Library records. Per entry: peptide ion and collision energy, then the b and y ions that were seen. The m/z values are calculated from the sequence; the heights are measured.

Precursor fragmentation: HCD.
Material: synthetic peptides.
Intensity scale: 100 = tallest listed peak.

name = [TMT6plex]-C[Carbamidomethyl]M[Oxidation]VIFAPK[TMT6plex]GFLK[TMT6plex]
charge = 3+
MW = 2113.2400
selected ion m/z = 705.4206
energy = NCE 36
m/z (Th) | rel_int (%) | Ion
:-: | :-: | :-:
376.276 | 37 | y1
390.201 | 32 | b1
489.360 | 15 | y2
525.857 | 2 | y5++
537.236 | 11 | b2
574.384 | 100 | y6++
609.902 | 34 | y7++
636.305 | 14 | b3
636.428 | 6 | y3
683.437 | 30 | y8++
693.450 | 29 | y4
739.979 | 18 | y9++
749.389 | 16 | b4
789.513 | 13 | y10++
813.451 | 4 | b10++
863.031 | 3 | y11++
869.993 | 6 | b11++
896.457 | 11 | b5
967.494 | 14 | b6
1050.708 | 5 | y5
1147.760 | 34 | y6
1218.797 | 12 | y7
1365.866 | 9 | y8
1478.950 | 4 | y9
//

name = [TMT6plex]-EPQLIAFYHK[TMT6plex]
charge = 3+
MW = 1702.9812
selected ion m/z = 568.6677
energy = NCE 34
m/z (Th) | rel_int (%) | Ion
:-: | :-: | :-:
257.171 | 65 | y2++
338.703 | 30 | y3++
359.213 | 19 | b1
376.276 | 70 | y1
412.237 | 19 | y4++
447.755 | 19 | y5++
456.266 | 1 | b2
504.297 | 5 | y6++
513.335 | 99 | y2
560.839 | 3 | y7++
584.324 | 65 | b3
664.864 | 3 | b9++
673.395 | 10 | y9++
676.398 | 51 | y3
697.408 | 100 | b4
810.492 | 26 | b5
823.466 | 29 | y4
881.529 | 52 | b6
894.503 | 38 | y5
1007.588 | 5 | y6
1028.598 | 21 | b7
1120.672 | 2 | y7
1191.661 | 11 | b8
//

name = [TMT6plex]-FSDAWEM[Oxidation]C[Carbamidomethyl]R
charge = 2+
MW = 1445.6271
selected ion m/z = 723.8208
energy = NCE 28
m/z (Th) | rel_int (%) | Ion
:-: | :-: | :-:
175.119 | 18 | y1
335.150 | 5 | y2
377.239 | 25 | b1
464.271 | 6 | b2
482.185 | 14 | y3
579.298 | 100 | b3
611.228 | 3 | y4
650.335 | 19 | b4
797.307 | 3 | y5
836.414 | 21 | b5
868.344 | 43 | y6
965.457 | 34 | b6
983.371 | 3 | y7
1070.403 | 11 | y8
1112.492 | 6 | b7
1272.523 | 3 | b8
//

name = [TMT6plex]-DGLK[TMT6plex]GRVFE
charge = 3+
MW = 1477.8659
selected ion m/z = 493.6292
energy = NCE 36
m/z (Th) | rel_int (%) | Ion
:-: | :-: | :-:
148.060 | 25 | y1
295.129 | 43 | y2
345.197 | 57 | b1
402.219 | 18 | b2
436.784 | 61 | b4++
465.295 | 18 | b5++
482.793 | 7 | y6++
515.303 | 7 | b3
539.335 | 4 | y7++
567.845 | 100 | y8++
607.320 | 4 | y5
//

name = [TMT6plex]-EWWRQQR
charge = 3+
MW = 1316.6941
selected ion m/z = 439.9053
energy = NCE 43
m/z (Th) | rel_int (%) | Ion
:-: | :-: | :-:
175.119 | 58 | y1
303.178 | 13 | y2
359.213 | 100 | b1
387.212 | 4 | y5++
431.236 | 26 | y3
444.240 | 3 | b4++
480.252 | 5 | y6++
508.269 | 2 | b5++
545.292 | 29 | b2
572.298 | 2 | b6++
731.371 | 9 | b3
//

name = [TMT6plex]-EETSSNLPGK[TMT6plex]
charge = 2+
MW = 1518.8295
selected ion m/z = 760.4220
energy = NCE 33
m/z (Th) | rel_int (%) | Ion
:-: | :-: | :-:
359.213 | 21 | b1
376.276 | 14 | y1
433.297 | 5 | y2
488.255 | 20 | b2
530.350 | 100 | y3
589.303 | 9 | b3
643.434 | 10 | y4
676.335 | 8 | b4
757.477 | 5 | y5
763.367 | 8 | b5
844.509 | 5 | y6
877.410 | 22 | b6
931.541 | 5 | y7
990.494 | 24 | b7
1032.589 | 5 | y8
1161.631 | 3 | y9
//

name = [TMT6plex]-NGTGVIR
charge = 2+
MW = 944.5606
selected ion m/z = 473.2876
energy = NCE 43
m/z (Th) | rel_int (%) | Ion
:-: | :-: | :-:
175.119 | 88 | y1
288.203 | 7 | y2
344.213 | 14 | b1
401.235 | 7 | b2
444.293 | 5 | y4
502.282 | 14 | b3
559.304 | 100 | b4
602.362 | 13 | y6
658.372 | 47 | b5
//

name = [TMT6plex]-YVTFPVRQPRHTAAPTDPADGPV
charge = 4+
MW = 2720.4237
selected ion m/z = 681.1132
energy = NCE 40
m/z (Th) | rel_int (%) | Ion
:-: | :-: | :-:
215.139 | 64 | y2
272.160 | 10 | y3
387.187 | 1 | y4
393.234 | 7 | b1
492.302 | 6 | b2
546.824 | 5 | b7++
555.277 | 1 | y6
593.350 | 6 | b3
595.004 | 3 | b13+++
610.853 | 2 | b8++
618.683 | 13 | b14+++
684.716 | 6 | b16+++
723.059 | 100 | b17+++
737.430 | 2 | b10++
740.418 | 8 | b4
755.409 | 5 | b18+++
779.089 | 2 | b19+++
817.431 | 7 | b20+++
836.438 | 2 | b21+++
856.483 | 1 | b12++
892.002 | 1 | b13++
927.520 | 2 | b14++
936.539 | 1 | b6
1026.571 | 2 | b16++
1084.084 | 5 | b17++
//

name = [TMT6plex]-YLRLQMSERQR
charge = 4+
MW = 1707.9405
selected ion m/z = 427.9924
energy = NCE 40
m/z (Th) | rel_int (%) | Ion
:-: | :-: | :-:
175.119 | 67 | y1
230.143 | 27 | y3++
303.178 | 42 | y2
312.156 | 2 | y7+++
331.713 | 57 | b3++
338.180 | 13 | y5++
388.255 | 18 | b4++
393.234 | 100 | b1
403.701 | 26 | y6++
439.579 | 12 | y10+++
452.284 | 70 | b5++
459.279 | 4 | y3
467.730 | 33 | y7++
469.597 | 9 | b9+++
506.318 | 36 | b2
517.805 | 7 | b6++
524.272 | 33 | y8++
561.321 | 8 | b7++
625.842 | 12 | b8++
658.864 | 3 | y10++
675.353 | 6 | y5
806.394 | 4 | y6
//

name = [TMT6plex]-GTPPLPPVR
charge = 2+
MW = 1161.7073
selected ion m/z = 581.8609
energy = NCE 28
m/z (Th) | rel_int (%) | Ion
:-: | :-: | :-:
175.119 | 25 | y1
287.192 | 4 | b1
371.240 | 2 | y3
388.239 | 47 | b2
468.293 | 12 | y4
581.377 | 100 | y5
678.430 | 4 | y6
695.429 | 51 | b5
775.482 | 38 | y7
792.482 | 3 | b6
876.530 | 2 | y8
988.603 | 12 | b8
//

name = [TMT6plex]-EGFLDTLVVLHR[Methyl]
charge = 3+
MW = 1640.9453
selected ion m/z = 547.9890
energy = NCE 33
m/z (Th) | rel_int (%) | Ion
:-: | :-: | :-:
163.600 | 2 | y2++
189.135 | 17 | y1
220.142 | 5 | y3++
269.677 | 10 | y4++
319.211 | 16 | y5++
326.194 | 24 | y2
375.753 | 6 | y6++
416.234 | 6 | b2
426.277 | 3 | y7++
439.278 | 52 | y3
483.790 | 2 | y8++
538.346 | 100 | y4
563.303 | 39 | b3
637.414 | 88 | y5
676.387 | 24 | b4
750.498 | 17 | y6
791.414 | 53 | b5
851.546 | 7 | y7
892.461 | 57 | b6
966.573 | 7 | y8
1005.545 | 32 | b7
1104.614 | 8 | b8
//